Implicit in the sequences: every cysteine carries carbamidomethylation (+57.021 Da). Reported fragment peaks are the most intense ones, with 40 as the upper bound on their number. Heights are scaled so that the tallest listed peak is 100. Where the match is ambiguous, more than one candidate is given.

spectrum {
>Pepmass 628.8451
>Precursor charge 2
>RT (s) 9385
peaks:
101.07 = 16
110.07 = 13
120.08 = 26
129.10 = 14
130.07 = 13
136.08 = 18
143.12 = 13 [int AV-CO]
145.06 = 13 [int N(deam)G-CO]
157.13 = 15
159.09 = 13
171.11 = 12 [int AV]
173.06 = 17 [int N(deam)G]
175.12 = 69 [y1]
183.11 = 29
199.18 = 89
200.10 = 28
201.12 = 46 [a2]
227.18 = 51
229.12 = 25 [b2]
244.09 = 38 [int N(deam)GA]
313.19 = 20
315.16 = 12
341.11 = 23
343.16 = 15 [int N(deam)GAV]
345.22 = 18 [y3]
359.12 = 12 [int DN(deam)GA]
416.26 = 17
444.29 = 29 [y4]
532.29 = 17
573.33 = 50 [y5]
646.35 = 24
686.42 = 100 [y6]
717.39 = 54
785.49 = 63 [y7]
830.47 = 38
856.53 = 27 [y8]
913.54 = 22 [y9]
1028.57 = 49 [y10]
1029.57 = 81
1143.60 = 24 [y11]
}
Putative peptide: LDN(deam)GAVIEVAVR [99%]
Chemical formula: C54H93N15O19
Precursor error: -1.2 ppm
Matched intensity: 51%
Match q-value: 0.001
Observed mass: 1255.676 Da
Order not shown by the fragments: A10-V11

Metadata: Sample organism: Bordetella bronchiseptica. Sample conditions: material: cells; medium: Stainer-Scholte medium. Digestion was done with trypsin. Instrument used: Q Exactive.